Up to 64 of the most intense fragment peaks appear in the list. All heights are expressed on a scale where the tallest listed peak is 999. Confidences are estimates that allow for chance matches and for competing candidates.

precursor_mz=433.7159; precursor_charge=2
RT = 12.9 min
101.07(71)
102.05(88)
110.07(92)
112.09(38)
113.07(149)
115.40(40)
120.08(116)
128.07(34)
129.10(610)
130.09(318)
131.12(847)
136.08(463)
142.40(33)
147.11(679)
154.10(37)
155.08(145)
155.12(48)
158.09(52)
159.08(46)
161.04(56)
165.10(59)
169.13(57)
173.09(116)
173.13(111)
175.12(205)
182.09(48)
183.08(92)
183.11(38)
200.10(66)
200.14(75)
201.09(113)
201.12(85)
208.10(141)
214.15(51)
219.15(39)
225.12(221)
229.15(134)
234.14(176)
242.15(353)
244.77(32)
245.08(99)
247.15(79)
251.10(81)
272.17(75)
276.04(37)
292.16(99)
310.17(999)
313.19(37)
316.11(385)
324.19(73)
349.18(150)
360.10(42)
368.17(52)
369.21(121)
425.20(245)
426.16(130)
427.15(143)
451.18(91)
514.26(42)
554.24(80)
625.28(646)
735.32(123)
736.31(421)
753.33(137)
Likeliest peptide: LQAEDYK (99%)
PTMs: none | Calculated monoisotopic mass: 865.4181 Da | Matched intensity: 62% | Bond coverage: 6 of 6 | Protein's organism: Homo sapiens | Measured neutral mass: 865.417 Da | Stretches of unproven order: none
Explained peaks: 101.07 -> immonium Q | 102.05 -> immonium E | 129.10 -> y_1-H2O | 130.09 -> y_1-NH3 | 136.08 -> immonium Y | 147.11 -> y_1 | 173.09 -> internal AE-CO | 183.08 -> internal AE-H2O | 200.10 -> internal QA | 201.09 -> internal AE | 214.15 -> a_2 | 225.12 -> b_2-NH3 | 242.15 -> b_2 | 245.08 -> internal ED | 292.16 -> y_2-H2O | 310.17 -> y_2 | 313.19 -> b_3 | 316.11 -> internal AED | 368.17 -> y_6-H2O++ | 425.20 -> y_3 | 554.24 -> y_4 | 625.28 -> y_5 | 735.32 -> y_6-H2O | 736.31 -> y_6-NH3 | 753.33 -> y_6

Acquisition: The analysed material came from Homo sapiens. The sample: strain: 293FT; material: cells; genotype: Flag-TMEM216 expression; treatment: Flag pull-down, bait TMEM216; extract: anti-Flag affinity eluate, SDS-PAGE gel band. Enzyme: trypsin. Fragmentation was carried out by HCD, with Q Exactive as the instrument.